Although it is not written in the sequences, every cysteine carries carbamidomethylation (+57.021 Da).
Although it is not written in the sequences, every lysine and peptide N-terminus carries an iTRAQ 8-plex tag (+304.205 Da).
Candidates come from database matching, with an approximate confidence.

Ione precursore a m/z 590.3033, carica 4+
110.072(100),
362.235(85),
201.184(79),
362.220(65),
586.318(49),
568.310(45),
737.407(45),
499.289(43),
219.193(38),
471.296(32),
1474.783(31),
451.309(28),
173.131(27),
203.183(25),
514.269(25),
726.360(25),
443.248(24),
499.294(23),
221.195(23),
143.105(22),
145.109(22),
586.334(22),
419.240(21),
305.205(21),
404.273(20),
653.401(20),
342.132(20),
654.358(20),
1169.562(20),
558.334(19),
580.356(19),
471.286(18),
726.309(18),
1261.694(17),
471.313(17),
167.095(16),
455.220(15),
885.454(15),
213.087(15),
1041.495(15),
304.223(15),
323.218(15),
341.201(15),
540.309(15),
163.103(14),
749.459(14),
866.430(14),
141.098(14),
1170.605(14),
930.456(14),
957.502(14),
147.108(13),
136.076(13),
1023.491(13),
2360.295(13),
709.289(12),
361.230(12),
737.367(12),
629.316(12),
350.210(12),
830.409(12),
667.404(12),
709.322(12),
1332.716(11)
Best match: GHSLADPDELRDPAEK
Certainty: 90%
Modifications: only the fixed ones
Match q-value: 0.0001
Residues the ladder does not order: A5-D6, P7-D8, E9-A14, E15-K16
Annotated peaks:
110.072(100) (imm. H),
362.235(85) (b1+),
201.184(79) (?),
362.220(65) (?),
586.318(49) (b3+),
568.310(45) (b3-H2O+),
737.407(45) (y10++),
499.289(43) (?),
219.193(38) (?),
471.296(32) (a2+),
1474.783(31) (?),
451.309(28) (?),
173.131(27) (?),
203.183(25) (?),
514.269(25) (?),
726.360(25) (?),
443.248(24) (b6++),
499.294(23) (b2+),
221.195(23) (?),
143.105(22) (?),
145.109(22) (?),
586.334(22) (?),
419.240(21) (?),
305.205(21) (?),
404.273(20) (?),
653.401(20) (?),
342.132(20) (int. PDE),
654.358(20) (?),
1169.562(20) (?),
558.334(19) (a3+),
580.356(19) (y2+),
471.286(18) (?),
726.309(18) (?),
1261.694(17) (y8+),
471.313(17) (?),
167.095(16) (?),
455.220(15) (?),
885.454(15) (?),
213.087(15) (?),
1041.495(15) (?),
304.223(15) (?),
323.218(15) (?),
341.201(15) (b4-H2O++),
540.309(15) (?),
163.103(14) (?),
749.459(14) (?),
866.430(14) (?),
141.098(14) (?),
1170.605(14) (?),
930.456(14) (?),
957.502(14) (?),
147.108(13) (?),
136.076(13) (?),
1023.491(13) (?),
2360.295(13) (?),
709.289(12) (?),
361.230(12) (?),
737.367(12) (?),
629.316(12) (?),
350.210(12) (b4++),
830.409(12) (?),
667.404(12) (?),
709.322(12) (?),
1332.716(11) (?)

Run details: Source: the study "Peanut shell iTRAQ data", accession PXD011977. The analysed material came from Arachis hypogaea. Experimental condition: run type: fraction series; material: shell; extract: high-pH reversed-phase peptide fraction; itraq channels: mixed treatment conditions. Enzymatic digestion was performed using trypsin. The data come from TripleTOF 5600.